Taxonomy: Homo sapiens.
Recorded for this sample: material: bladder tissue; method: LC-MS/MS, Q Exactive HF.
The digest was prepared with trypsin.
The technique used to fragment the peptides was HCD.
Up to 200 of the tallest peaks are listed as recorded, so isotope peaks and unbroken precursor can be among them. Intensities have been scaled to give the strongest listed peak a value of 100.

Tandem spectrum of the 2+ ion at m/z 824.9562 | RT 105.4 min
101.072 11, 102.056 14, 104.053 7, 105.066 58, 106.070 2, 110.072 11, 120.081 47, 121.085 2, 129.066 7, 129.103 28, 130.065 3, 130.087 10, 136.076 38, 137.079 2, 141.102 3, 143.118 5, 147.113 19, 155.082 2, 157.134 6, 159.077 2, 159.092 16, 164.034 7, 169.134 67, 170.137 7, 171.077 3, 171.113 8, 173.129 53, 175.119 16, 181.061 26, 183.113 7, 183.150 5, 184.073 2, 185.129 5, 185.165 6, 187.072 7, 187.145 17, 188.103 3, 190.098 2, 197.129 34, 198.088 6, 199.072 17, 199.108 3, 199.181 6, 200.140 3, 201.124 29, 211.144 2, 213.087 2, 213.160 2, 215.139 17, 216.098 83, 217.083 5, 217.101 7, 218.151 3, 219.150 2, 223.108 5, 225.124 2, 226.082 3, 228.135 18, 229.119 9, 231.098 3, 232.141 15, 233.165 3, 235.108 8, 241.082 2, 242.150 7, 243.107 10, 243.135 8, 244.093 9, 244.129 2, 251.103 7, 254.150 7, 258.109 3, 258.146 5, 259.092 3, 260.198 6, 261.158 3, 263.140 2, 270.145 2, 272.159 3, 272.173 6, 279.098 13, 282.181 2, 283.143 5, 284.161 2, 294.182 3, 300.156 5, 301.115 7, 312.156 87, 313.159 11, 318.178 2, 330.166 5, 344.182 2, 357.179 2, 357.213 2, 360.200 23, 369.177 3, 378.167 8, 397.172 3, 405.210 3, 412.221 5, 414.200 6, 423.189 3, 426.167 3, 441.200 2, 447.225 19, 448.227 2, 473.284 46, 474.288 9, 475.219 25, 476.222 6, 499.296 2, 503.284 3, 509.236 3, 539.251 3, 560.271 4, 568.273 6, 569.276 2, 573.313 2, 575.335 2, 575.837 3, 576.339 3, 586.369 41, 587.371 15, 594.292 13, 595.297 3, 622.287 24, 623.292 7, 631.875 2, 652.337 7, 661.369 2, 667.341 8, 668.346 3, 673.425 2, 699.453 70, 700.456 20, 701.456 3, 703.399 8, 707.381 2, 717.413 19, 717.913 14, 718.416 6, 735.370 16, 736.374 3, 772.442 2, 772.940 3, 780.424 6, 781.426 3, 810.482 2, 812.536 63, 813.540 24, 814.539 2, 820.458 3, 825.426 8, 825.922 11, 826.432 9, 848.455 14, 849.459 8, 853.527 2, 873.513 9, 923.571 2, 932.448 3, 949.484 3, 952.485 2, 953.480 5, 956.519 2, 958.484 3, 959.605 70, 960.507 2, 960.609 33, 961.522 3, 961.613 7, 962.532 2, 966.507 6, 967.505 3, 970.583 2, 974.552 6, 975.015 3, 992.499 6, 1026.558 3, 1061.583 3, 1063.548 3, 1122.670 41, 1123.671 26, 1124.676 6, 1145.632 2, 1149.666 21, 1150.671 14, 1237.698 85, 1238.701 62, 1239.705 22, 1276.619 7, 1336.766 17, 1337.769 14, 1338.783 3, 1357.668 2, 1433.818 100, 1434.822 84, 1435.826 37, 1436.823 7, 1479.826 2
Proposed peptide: SQPVDYFILILQGR
Certainty: very high, 99%
Other contenders: n/a
Molecular formula: C77H121N19O21; Theoretical neutral mass: 1647.8984 Da; Precursor mass error: -0.4 ppm; Matched intensity: 64%; Bonds covered: 12 of 13; Protein match: Metal transporter CNNM3 (CNNM3, Q8NE01); Protein's organism: Homo sapiens; Residues whose order the peaks leave open: S1-Q2
What each peak is: Imm-Q at 101.072, Imm-F at 120.081, Imm-F 13C at 121.085, Imm-Y at 136.076, Imm-Y 13C at 137.079, internal PV-28 at 169.134, internal PV-28 13C at 170.137, y1 at 175.119, a2 at 188.103, internal PV at 197.129, b2-18 at 198.088, b2-17 at 199.072, b2 at 216.098, b2 13C at 217.101, y2 at 232.141, internal FI-28 at 233.165, internal LQ at 242.150, internal DY-28 at 251.103, internal FI at 261.158, internal DY at 279.098, internal PVD at 312.156, internal PVD 13C at 313.159, y3 at 360.200, internal VDY at 378.167, b4 at 412.221, internal DYF at 426.167, y4 at 473.284, y4 13C at 474.288, internal PVDY at 475.219, internal PVDY 13C at 476.222, b5-18 at 509.236, internal DYFI at 539.251, y5 at 586.369, y5 13C at 587.371, internal PVDYF at 622.287, internal PVDYF 13C at 623.292, y6 at 699.453, y6 13C at 700.456, y6 13C2 at 701.456, y12^2 at 717.413, y12^2 13C at 717.913, y12^2 13C2 at 718.416, internal PVDYFI at 735.370, internal PVDYFI 13C at 736.374, y13-18^2 at 772.442, y13-18^2 13C at 772.940, y7 at 812.536, y7 13C at 813.540, y7 13C2 at 814.539, b8-18 at 932.448, y8 at 959.605, y8 13C at 960.609, y8 13C2 at 961.613, b9 at 1063.548, y9 at 1122.670, y9 13C at 1123.671, y9 13C2 at 1124.676, y10 at 1237.698, y10 13C at 1238.701, y10 13C2 at 1239.705, y11 at 1336.766, y11 13C at 1337.769, y11 13C2 at 1338.783, y12 at 1433.818, y12 13C at 1434.822, y12 13C2 at 1435.826, y12 13C3 at 1436.823